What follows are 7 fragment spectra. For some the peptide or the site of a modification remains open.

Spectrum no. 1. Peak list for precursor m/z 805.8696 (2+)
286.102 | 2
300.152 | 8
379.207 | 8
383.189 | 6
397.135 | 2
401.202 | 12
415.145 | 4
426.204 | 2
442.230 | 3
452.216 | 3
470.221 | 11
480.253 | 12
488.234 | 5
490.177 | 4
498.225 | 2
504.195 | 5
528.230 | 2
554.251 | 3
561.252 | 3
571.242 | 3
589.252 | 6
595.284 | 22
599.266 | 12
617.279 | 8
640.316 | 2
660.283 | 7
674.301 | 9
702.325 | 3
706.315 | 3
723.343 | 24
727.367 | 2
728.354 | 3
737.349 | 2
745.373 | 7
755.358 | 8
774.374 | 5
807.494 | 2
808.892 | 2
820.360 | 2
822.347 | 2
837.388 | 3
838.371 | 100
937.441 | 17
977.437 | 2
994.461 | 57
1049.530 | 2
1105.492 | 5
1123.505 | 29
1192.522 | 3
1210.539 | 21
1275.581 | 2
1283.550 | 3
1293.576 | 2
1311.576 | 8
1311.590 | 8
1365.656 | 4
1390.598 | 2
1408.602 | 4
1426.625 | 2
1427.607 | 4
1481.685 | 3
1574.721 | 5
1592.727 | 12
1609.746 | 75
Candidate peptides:
* AIDTSGM[+15.9949]EEQEKEK - 75%
* AIDTSGEM[+15.9949]EQEKEK - 15%
The order of two neighbouring residues is in doubt.
Precursor neutral mass: 1609.725 Da
Annotation (top candidate):
286.102 | 2 [?]
300.152 | 8 [b3]
379.207 | 8 [?]
383.189 | 6 [b4-H2O]
397.135 | 2 [?]
401.202 | 12 [b4]
415.145 | 4 [?]
426.204 | 2 [?]
442.230 | 3 [?]
452.216 | 3 [?]
470.221 | 11 [b5-H2O]
480.253 | 12 [?]
488.234 | 5 [b5]
490.177 | 4 [?]
498.225 | 2 [?]
504.195 | 5 [?]
528.230 | 2 [?]
554.251 | 3 [?]
561.252 | 3 [?]
571.242 | 3 [?]
589.252 | 6 [?]
595.284 | 22 [?]
599.266 | 12 [?]
617.279 | 8 [?]
640.316 | 2 [?]
660.283 | 7 [?]
674.301 | 9 [?]
702.325 | 3 [?]
706.315 | 3 [?]
723.343 | 24 [?]
727.367 | 2 [?]
728.354 | 3 [?]
737.349 | 2 [?]
745.373 | 7 [?]
755.358 | 8 [?]
774.374 | 5 [?]
807.494 | 2 [?]
808.892 | 2 [?]
820.360 | 2 [?]
822.347 | 2 [?]
837.388 | 3 [?]
838.371 | 100 [?]
937.441 | 17 [?]
977.437 | 2 [?]
994.461 | 57 [?]
1049.530 | 2 [?]
1105.492 | 5 [y9-H2O]
1123.505 | 29 [y9]
1192.522 | 3 [y10-H2O]
1210.539 | 21 [y10]
1275.581 | 2 [?]
1283.550 | 3 [?]
1293.576 | 2 [y11-H2O]
1311.576 | 8 [y11]
1311.590 | 8 [?]
1365.656 | 4 [?]
1390.598 | 2 [?]
1408.602 | 4 [y12-H2O]
1426.625 | 2 [y12]
1427.607 | 4 [?]
1481.685 | 3 [?]
1574.721 | 5 [?]
1592.727 | 12 [?]
1609.746 | 75 [?]

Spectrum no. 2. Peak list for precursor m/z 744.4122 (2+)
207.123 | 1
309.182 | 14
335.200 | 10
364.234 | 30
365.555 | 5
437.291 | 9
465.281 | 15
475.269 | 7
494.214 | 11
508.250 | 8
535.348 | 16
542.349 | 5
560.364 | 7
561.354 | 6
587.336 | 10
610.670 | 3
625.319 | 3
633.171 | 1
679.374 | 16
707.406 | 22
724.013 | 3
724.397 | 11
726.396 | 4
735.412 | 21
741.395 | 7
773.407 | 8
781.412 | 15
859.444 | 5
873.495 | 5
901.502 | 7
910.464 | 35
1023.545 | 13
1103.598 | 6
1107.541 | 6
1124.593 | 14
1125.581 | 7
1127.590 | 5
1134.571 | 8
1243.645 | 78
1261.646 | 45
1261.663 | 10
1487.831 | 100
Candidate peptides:
* LLHTLEGHAMPIR - 99%
PTMs: none
Elemental formula: C66H110N20O17S
Monoisotopic mass: 1486.8079 Da
Mass error: +1.3 ppm
Bond coverage: 7 of 12
Precursor neutral mass: 1486.810 Da
Annotation:
207.123 | 1 [?]
309.182 | 14 [?]
335.200 | 10 [?]
364.234 | 30 [b3]
365.555 | 5 [?]
437.291 | 9 [a4]
465.281 | 15 [b4]
475.269 | 7 [?]
494.214 | 11 [?]
508.250 | 8 [?]
535.348 | 16 [?]
542.349 | 5 [?]
560.364 | 7 [b5-H2O]
561.354 | 6 [?]
587.336 | 10 [y5]
610.670 | 3 [?]
625.319 | 3 [?]
633.171 | 1 [?]
679.374 | 16 [?]
707.406 | 22 [b6]
724.013 | 3 [?]
724.397 | 11 [y6]
726.396 | 4 [?]
735.412 | 21 [precursor-H2O++]
741.395 | 7 [?]
773.407 | 8 [?]
781.412 | 15 [y7]
859.444 | 5 [?]
873.495 | 5 [a8]
901.502 | 7 [b8]
910.464 | 35 [y8]
1023.545 | 13 [y9]
1103.598 | 6 [?]
1107.541 | 6 [y10-NH3]
1124.593 | 14 [y10]
1125.581 | 7 [?]
1127.590 | 5 [?]
1134.571 | 8 [?]
1243.645 | 78 [y11-H2O]
1261.646 | 45 [y11]
1261.663 | 10 [?]
1487.831 | 100 [precursor]

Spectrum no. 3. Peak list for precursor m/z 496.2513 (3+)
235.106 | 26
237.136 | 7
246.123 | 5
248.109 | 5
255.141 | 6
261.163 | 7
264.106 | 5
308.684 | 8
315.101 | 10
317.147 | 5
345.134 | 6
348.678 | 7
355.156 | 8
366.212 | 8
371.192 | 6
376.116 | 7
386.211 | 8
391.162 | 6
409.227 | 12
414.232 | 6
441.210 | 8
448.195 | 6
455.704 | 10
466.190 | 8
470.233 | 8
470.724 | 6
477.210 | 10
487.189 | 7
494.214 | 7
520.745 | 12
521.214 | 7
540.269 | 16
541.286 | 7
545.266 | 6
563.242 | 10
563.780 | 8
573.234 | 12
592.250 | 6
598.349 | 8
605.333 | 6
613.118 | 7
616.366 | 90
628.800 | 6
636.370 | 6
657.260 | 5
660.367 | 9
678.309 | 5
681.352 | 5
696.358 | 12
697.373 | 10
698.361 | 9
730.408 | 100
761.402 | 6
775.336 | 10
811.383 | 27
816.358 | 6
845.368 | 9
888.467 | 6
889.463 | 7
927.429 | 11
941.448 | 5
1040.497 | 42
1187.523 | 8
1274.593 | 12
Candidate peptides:
* LVAYTQDGVMHPR - 90%
PTMs: none
Elemental formula: C65H103N19O19S
Monoisotopic mass: 1485.7398 Da
Mass error: -5.2 ppm
Bond coverage: 7 of 12
Precursor neutral mass: 1485.732 Da
Annotation:
235.106 | 26 [?]
237.136 | 7 [?]
246.123 | 5 [?]
248.109 | 5 [?]
255.141 | 6 [y2-NH3]
261.163 | 7 [?]
264.106 | 5 [?]
308.684 | 8 [?]
315.101 | 10 [?]
317.147 | 5 [?]
345.134 | 6 [?]
348.678 | 7 [y6++]
355.156 | 8 [?]
366.212 | 8 [?]
371.192 | 6 [?]
376.116 | 7 [?]
386.211 | 8 [?]
391.162 | 6 [?]
409.227 | 12 [y3]
414.232 | 6 [?]
441.210 | 8 [?]
448.195 | 6 [?]
455.704 | 10 [?]
466.190 | 8 [?]
470.233 | 8 [y8++]
470.724 | 6 [?]
477.210 | 10 [?]
487.189 | 7 [?]
494.214 | 7 [?]
520.745 | 12 [y9++]
521.214 | 7 [?]
540.269 | 16 [y4]
541.286 | 7 [?]
545.266 | 6 [?]
563.242 | 10 [?]
563.780 | 8 [?]
573.234 | 12 [?]
592.250 | 6 [?]
598.349 | 8 [?]
605.333 | 6 [?]
613.118 | 7 [?]
616.366 | 90 [?]
628.800 | 6 [y11-H2O++]
636.370 | 6 [?]
657.260 | 5 [?]
660.367 | 9 [?]
678.309 | 5 [?]
681.352 | 5 [?]
696.358 | 12 [y6]
697.373 | 10 [?]
698.361 | 9 [?]
730.408 | 100 [?]
761.402 | 6 [?]
775.336 | 10 [?]
811.383 | 27 [y7]
816.358 | 6 [?]
845.368 | 9 [?]
888.467 | 6 [?]
889.463 | 7 [?]
927.429 | 11 [?]
941.448 | 5 [?]
1040.497 | 42 [y9]
1187.523 | 8 [?]
1274.593 | 12 [y11]

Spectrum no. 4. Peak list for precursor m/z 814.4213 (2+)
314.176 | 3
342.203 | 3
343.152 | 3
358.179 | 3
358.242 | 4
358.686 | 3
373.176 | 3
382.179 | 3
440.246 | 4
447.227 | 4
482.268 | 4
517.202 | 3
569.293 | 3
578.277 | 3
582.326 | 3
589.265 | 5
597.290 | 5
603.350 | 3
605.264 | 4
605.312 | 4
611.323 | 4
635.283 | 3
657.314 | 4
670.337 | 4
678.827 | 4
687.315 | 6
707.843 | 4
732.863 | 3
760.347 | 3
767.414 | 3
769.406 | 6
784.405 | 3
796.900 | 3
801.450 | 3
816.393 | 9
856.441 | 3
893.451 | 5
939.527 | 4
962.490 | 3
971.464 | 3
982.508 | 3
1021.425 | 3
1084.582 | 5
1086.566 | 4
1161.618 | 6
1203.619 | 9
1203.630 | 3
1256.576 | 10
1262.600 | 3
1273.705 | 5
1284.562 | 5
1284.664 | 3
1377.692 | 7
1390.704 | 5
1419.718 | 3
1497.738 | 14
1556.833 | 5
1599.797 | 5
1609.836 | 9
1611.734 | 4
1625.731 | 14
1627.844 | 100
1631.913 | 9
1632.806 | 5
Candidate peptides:
* APGELEHGLITFSTR - 65%
Precursor neutral mass: 1626.828 Da
Annotation:
314.176 | 3 [?]
342.203 | 3 [?]
343.152 | 3 [?]
358.179 | 3 [?]
358.242 | 4 [?]
358.686 | 3 [?]
373.176 | 3 [?]
382.179 | 3 [?]
440.246 | 4 [?]
447.227 | 4 [?]
482.268 | 4 [?]
517.202 | 3 [?]
569.293 | 3 [a6]
578.277 | 3 [?]
582.326 | 3 [?]
589.265 | 5 [?]
597.290 | 5 [b6]
603.350 | 3 [?]
605.264 | 4 [?]
605.312 | 4 [?]
611.323 | 4 [y5]
635.283 | 3 [?]
657.314 | 4 [?]
670.337 | 4 [?]
678.827 | 4 [?]
687.315 | 6 [?]
707.843 | 4 [?]
732.863 | 3 [?]
760.347 | 3 [?]
767.414 | 3 [?]
769.406 | 6 [?]
784.405 | 3 [?]
796.900 | 3 [?]
801.450 | 3 [?]
816.393 | 9 [?]
856.441 | 3 [?]
893.451 | 5 [?]
939.527 | 4 [?]
962.490 | 3 [?]
971.464 | 3 [?]
982.508 | 3 [?]
1021.425 | 3 [?]
1084.582 | 5 [?]
1086.566 | 4 [?]
1161.618 | 6 [?]
1203.619 | 9 [?]
1203.630 | 3 [?]
1256.576 | 10 [?]
1262.600 | 3 [?]
1273.705 | 5 [y11]
1284.562 | 5 [?]
1284.664 | 3 [?]
1377.692 | 7 [?]
1390.704 | 5 [?]
1419.718 | 3 [?]
1497.738 | 14 [?]
1556.833 | 5 [y14]
1599.797 | 5 [?]
1609.836 | 9 [?]
1611.734 | 4 [?]
1625.731 | 14 [?]
1627.844 | 100 [precursor]
1631.913 | 9 [?]
1632.806 | 5 [?]

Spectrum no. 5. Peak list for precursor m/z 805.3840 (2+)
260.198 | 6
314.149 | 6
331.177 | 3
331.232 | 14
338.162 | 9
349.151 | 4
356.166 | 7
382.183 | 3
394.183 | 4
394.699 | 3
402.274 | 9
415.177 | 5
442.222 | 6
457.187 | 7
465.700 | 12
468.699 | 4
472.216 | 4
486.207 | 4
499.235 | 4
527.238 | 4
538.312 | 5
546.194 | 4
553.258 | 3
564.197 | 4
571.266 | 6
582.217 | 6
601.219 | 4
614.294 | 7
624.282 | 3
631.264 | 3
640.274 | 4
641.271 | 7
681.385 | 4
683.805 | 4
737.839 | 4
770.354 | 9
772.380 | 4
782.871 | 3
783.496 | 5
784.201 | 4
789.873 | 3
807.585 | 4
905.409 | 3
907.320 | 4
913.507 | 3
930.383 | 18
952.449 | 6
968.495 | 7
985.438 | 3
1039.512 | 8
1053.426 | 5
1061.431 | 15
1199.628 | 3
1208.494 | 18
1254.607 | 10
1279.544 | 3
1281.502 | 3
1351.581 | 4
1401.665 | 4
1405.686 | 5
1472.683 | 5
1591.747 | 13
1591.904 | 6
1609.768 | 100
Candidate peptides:
* HAFNTAQC[+57.0215]MFAALK - 99%
PTMs: carbamidomethylation on C8
Elemental formula: C71H108N20O19S2
Monoisotopic mass: 1608.7541 Da
Mass error: -0.4 ppm
Bond coverage: 10 of 13
Precursor neutral mass: 1608.753 Da
Annotation:
260.198 | 6 [y2]
314.149 | 6 [?]
331.177 | 3 [?]
331.232 | 14 [y3]
338.162 | 9 [b3-H2O]
349.151 | 4 [?]
356.166 | 7 [b3]
382.183 | 3 [?]
394.183 | 4 [?]
394.699 | 3 [?]
402.274 | 9 [y4]
415.177 | 5 [?]
442.222 | 6 [?]
457.187 | 7 [b8-NH3++]
465.700 | 12 [b8++]
468.699 | 4 [?]
472.216 | 4 [?]
486.207 | 4 [?]
499.235 | 4 [?]
527.238 | 4 [?]
538.312 | 5 [?]
546.194 | 4 [?]
553.258 | 3 [b5-H2O]
564.197 | 4 [?]
571.266 | 6 [b5]
582.217 | 6 [?]
601.219 | 4 [?]
614.294 | 7 [?]
624.282 | 3 [b6-H2O]
631.264 | 3 [b11-H2O++]
640.274 | 4 [b11++]
641.271 | 7 [?]
681.385 | 4 [?]
683.805 | 4 [?]
737.839 | 4 [?]
770.354 | 9 [b7]
772.380 | 4 [?]
782.871 | 3 [?]
783.496 | 5 [?]
784.201 | 4 [?]
789.873 | 3 [?]
807.585 | 4 [?]
905.409 | 3 [?]
907.320 | 4 [?]
913.507 | 3 [?]
930.383 | 18 [b8]
952.449 | 6 [?]
968.495 | 7 [?]
985.438 | 3 [?]
1039.512 | 8 [y9]
1053.426 | 5 [?]
1061.431 | 15 [b9]
1199.628 | 3 [?]
1208.494 | 18 [b10]
1254.607 | 10 [y11]
1279.544 | 3 [b11]
1281.502 | 3 [?]
1351.581 | 4 [?]
1401.665 | 4 [y12]
1405.686 | 5 [?]
1472.683 | 5 [y13]
1591.747 | 13 [?]
1591.904 | 6 [?]
1609.768 | 100 [precursor]

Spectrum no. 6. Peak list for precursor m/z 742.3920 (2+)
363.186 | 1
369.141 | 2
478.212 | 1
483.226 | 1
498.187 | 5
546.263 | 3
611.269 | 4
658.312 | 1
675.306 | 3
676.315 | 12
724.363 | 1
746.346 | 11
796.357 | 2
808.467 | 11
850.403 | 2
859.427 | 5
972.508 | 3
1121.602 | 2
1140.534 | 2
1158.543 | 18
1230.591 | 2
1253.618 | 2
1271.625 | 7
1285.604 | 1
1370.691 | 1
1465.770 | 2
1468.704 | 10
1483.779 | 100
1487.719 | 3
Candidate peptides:
* LVIPNRDPTDESK - 99%
PTMs: none
Elemental formula: C63H106N18O23
Monoisotopic mass: 1482.7678 Da
Mass error: +1.1 ppm
Bond coverage: 6 of 12
Precursor neutral mass: 1482.769 Da
Annotation:
363.186 | 1 [y3]
369.141 | 2 [?]
478.212 | 1 [y4]
483.226 | 1 [?]
498.187 | 5 [?]
546.263 | 3 [?]
611.269 | 4 [?]
658.312 | 1 [y6-H2O]
675.306 | 3 [?]
676.315 | 12 [y6]
724.363 | 1 [?]
746.346 | 11 [?]
796.357 | 2 [?]
808.467 | 11 [b7]
850.403 | 2 [?]
859.427 | 5 [?]
972.508 | 3 [?]
1121.602 | 2 [b10]
1140.534 | 2 [y10-H2O]
1158.543 | 18 [y10]
1230.591 | 2 [?]
1253.618 | 2 [y11-H2O]
1271.625 | 7 [y11]
1285.604 | 1 [?]
1370.691 | 1 [y12]
1465.770 | 2 [?]
1468.704 | 10 [?]
1483.779 | 100 [precursor]
1487.719 | 3 [?]

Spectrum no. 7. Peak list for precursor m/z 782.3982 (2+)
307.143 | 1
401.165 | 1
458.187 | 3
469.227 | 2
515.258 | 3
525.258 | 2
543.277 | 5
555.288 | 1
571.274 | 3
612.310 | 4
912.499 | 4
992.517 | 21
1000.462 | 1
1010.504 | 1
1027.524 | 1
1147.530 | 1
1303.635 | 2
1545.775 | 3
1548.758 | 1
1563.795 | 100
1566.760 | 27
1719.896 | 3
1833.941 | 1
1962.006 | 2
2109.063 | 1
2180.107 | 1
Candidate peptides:
* FIFEDQIRPQDR - 90%
PTMs: none
Elemental formula: C70H106N20O21
Monoisotopic mass: 1562.7841 Da
Mass error: -1.5 ppm
Bond coverage: 4 of 11
Precursor neutral mass: 1562.782 Da
Annotation:
307.143 | 1 [?]
401.165 | 1 [?]
458.187 | 3 [?]
469.227 | 2 [?]
515.258 | 3 [y4]
525.258 | 2 [?]
543.277 | 5 [?]
555.288 | 1 [?]
571.274 | 3 [?]
612.310 | 4 [?]
912.499 | 4 [y7]
992.517 | 21 [?]
1000.462 | 1 [?]
1010.504 | 1 [y8-NH3]
1027.524 | 1 [y8]
1147.530 | 1 [?]
1303.635 | 2 [y10]
1545.775 | 3 [?]
1548.758 | 1 [?]
1563.795 | 100 [precursor]
1566.760 | 27 [?]
1719.896 | 3 [?]
1833.941 | 1 [?]
1962.006 | 2 [?]
2109.063 | 1 [?]
2180.107 | 1 [?]

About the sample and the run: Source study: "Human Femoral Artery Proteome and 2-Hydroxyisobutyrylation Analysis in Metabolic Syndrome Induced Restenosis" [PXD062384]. This one is from Homo sapiens. The proteins were cleaved with trypsin. The mass spectrometer used for acquisition was timsTOF Pro. Note that fragments of known charge are reported as if singly charged.